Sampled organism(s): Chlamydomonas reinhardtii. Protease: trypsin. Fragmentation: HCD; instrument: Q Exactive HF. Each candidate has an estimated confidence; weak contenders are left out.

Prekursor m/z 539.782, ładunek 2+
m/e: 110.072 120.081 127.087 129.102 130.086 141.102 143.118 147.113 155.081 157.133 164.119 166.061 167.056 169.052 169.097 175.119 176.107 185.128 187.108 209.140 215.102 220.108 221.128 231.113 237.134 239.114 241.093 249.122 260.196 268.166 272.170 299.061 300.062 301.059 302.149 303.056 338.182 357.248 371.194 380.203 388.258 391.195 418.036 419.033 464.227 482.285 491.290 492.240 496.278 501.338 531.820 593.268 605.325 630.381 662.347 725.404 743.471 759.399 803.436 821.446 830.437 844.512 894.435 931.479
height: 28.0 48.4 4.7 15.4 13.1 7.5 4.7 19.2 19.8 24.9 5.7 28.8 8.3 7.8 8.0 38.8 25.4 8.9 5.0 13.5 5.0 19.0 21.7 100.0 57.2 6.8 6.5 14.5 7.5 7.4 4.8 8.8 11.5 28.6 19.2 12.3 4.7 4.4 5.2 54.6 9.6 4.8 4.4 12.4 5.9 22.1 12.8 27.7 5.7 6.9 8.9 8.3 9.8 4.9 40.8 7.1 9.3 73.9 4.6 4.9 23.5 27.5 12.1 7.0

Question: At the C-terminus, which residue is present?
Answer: Arginine (R)

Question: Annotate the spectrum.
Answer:
* 175.12 = y1 +R
* 391.20 = y3 +TD
* 492.24 = y4 +T
* 605.33 = y5 +I
* 662.35 = y6 +G
* 759.40 = y7 +P
* 380.20 = y7^2
* 830.44 = y8 +A
* 931.48 = y9 +T
* 249.12 = b2 +FT
* 371.19 = y7-H2O^2
* 231.11 = b2-H2O
* 302.15 = b3-H2O
* 221.13 = a2
* 127.09 = internal-PG-CO
* 141.10 = internal-AP-CO
* 155.08 = internal-PG
* 169.10 = internal-AP
* 268.17 = internal-PGI
* 120.08 = immonium F

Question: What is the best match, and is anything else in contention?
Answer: {"FTAPGITTDR": 0.99}

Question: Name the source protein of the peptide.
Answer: adenylate kinase (CHLRE_12g519950v5, A0A2K3D425), residues 815 to 824.

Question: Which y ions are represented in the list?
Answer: y1, y3, y4, y5, y6, y7, y8 and y9.

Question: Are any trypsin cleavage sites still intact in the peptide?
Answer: No missed sites.